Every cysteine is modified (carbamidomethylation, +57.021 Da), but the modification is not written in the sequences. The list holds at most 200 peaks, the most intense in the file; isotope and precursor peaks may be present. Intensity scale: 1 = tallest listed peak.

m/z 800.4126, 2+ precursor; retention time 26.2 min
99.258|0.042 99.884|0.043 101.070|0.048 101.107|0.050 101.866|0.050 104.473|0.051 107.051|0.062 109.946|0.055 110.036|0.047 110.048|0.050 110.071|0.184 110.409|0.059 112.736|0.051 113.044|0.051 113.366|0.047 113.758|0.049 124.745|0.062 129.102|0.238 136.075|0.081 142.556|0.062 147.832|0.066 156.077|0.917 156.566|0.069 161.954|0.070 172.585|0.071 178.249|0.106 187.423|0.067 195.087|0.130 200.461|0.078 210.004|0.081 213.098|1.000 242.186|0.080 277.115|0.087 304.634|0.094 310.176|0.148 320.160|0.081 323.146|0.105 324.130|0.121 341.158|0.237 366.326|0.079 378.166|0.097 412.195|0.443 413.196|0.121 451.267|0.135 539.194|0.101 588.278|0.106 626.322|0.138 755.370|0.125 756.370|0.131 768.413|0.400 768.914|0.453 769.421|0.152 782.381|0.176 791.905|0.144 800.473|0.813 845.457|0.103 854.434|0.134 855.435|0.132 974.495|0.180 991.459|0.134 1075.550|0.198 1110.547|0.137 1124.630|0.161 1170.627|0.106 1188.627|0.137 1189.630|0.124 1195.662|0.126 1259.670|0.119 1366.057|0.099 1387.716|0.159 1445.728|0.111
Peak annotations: 156.077: y1 | 213.098: y2 | 341.158: y3 | 412.195: y4 | 626.322: y6 | 755.370: y7 | 854.434: y8 | 1110.547: y10 | 242.186: b2 | 845.457: b7 | 974.495: b8 | 1075.550: b9 | 1188.627: b10 | 1259.670: b11 | 1387.716: b12 | 195.087: y2-18 | 323.146: y3-18 | 324.130: y3-17 | 1124.630: b10-64 | 1170.627: b10-18 | 1195.662: b11-64 | 101.107: a1 | 768.413: precursor-64^2 | 791.905: precursor-17^2 | 101.070: Q immonium | 110.071: H immonium | 413.196: y4 isotope | 768.914: precursor-64^2 isotope | 769.421: precursor-64^2 2nd isotope | 855.435: y8 isotope | 1189.630: b10 isotope
Suggested sequence: KLTM[+15.9949]QQVETIAQGH
Chance of being right: 99%
Modified residues: oxidation on M4; Formula: C67H114N20O23S; Mass error: +1.3 ppm; Intensity explained: 62%; Bonds covered: 10 of 13; Precursor neutral mass: 1598.811 Da; Termini: one end was not made by the enzyme; Order not fixed by the main ion series: K1-L2, T3-M4

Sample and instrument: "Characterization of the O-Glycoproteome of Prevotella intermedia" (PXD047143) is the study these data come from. Sample: Prevotella intermedia ATCC 25611 = DSM 20706. Experimental condition: strain: ATCC 25611. The digest was prepared with trypsin. The experiment used Orbitrap Fusion Lumos as its mass spectrometer.